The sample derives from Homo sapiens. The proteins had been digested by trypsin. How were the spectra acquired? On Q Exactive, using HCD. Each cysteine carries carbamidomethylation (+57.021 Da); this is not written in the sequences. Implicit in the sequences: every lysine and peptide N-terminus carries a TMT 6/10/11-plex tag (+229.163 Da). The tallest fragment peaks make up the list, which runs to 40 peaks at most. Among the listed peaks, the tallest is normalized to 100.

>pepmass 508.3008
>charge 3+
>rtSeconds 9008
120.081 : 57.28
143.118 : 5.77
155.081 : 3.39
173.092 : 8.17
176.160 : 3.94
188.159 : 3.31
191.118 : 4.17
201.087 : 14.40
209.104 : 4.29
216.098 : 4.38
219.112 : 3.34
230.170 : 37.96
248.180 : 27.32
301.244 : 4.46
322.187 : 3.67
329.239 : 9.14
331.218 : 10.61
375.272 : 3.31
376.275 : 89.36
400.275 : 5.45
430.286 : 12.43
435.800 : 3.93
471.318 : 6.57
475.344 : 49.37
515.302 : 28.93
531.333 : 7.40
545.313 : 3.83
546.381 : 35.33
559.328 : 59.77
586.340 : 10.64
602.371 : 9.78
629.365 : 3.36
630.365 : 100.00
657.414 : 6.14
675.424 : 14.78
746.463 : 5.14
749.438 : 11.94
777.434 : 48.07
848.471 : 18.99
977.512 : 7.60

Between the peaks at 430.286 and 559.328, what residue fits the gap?
The gap comes to 129.042. The residue that fits is glutamate (E), residue mass 129.043.

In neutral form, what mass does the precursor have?
By the relation M = (m/z − 1.00728) × 3, M is 1521.881 Da.

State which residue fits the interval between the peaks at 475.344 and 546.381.
The residue mass of alanine (A) is 71.037, which matches the gap of 71.037.

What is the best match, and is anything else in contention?
TVEAFAEAVK
Reliability: 0.99

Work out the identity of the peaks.
120.08,immonium F
173.09,EA-CO internal
191.12,AF-CO internal
201.09,EA internal
219.11,AF internal
230.17,cleaved tag
331.22,b1
376.28,y1
430.29,b2
475.34,y2
531.33,a3
546.38,y3
559.33,b3
602.37,a4
630.37,b4
657.41,y4-H2O
675.42,y4
746.46,y5
749.44,a5
777.43,b5
848.47,b6
977.51,b7

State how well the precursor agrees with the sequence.
The error is -0.2 ppm, given a calculated m/z of 508.3009.

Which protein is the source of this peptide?
Protein mono-ADP-ribosyltransferase PARP14 (PARP14, Q460N5), residues 966 to 975.

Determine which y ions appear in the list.
y1, y2, y3, y4 and y5.